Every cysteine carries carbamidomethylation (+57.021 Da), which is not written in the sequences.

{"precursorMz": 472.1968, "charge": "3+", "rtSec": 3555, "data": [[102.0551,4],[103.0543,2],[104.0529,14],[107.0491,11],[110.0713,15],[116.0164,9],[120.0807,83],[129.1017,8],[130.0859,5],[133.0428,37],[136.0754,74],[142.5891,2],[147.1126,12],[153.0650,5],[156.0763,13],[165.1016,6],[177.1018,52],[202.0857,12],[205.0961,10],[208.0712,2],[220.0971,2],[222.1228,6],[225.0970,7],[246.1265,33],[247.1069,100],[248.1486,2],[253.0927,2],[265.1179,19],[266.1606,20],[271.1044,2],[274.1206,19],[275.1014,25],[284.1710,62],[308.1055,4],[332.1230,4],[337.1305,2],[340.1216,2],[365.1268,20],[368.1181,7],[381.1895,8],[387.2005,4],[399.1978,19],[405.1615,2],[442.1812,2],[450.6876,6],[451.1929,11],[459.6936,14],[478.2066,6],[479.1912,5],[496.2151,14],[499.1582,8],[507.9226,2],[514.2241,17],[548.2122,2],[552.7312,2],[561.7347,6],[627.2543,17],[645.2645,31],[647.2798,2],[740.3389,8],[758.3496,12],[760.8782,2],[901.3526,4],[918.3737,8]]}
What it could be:
- EYGFCIMDN(deam)HK - 0.99
Mods: deamidation on N9; Formula: C61H87N15O20S2; Intensity explained: 78%; Backbone bonds with an ion: 8 of 10; Source protein: DNA topoisomerase 1 (TOP1, P11387); Measured neutral mass: 1413.569 Da; Residues whose order the peaks leave open: E1-Y2, G3-F4
Interpreted peaks:
102.06	a(1)+
104.05	imm(M)
110.07	imm(H)
120.08	imm(F)
129.10	y(1)-H2O+
130.09	y(1)-NH3+
133.04	imm(C(cam))
136.08	imm(Y)
142.59	y(2)++
147.11	y(1)+
177.10	internal GF-CO
205.10	internal GF
225.10	internal N(deam)H-CO
246.13	internal CI-CO
253.09	internal N(deam)H
265.12	a(2)+
266.16	y(2)-H2O+
274.12	internal CI
275.10	b(2)-H2O+
284.17	y(2)+
308.11	internal FC
332.12	b(3)-H2O+
365.13	internal GFC
368.12	internal DN(deam)H
381.19	y(3)-H2O+
399.20	y(3)+
405.16	internal CIM
450.69	y(7)-H2O++
459.69	y(7)++
479.19	b(4)-H2O+
496.22	y(4)-H2O+
499.16	internal MDN(deam)H
514.22	y(4)+
552.73	y(9)-H2O++
561.73	y(9)++
627.25	y(5)-H2O+
645.26	y(5)+
740.34	y(6)-H2O+
758.35	y(6)+
901.35	b(7)+
918.37	y(7)+

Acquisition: Organism: Homo sapiens. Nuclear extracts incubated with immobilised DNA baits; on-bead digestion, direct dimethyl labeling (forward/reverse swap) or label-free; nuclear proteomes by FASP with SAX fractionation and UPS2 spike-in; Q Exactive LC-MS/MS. Conditions of this sample: strain: K562; treatment: none (nuclear proteome); extract: nuclear extract, FASP digest; method: label-free, SAX fractionation; fraction: SAX pH 4. Digestion of the proteins employed trypsin. Fragmentation: HCD.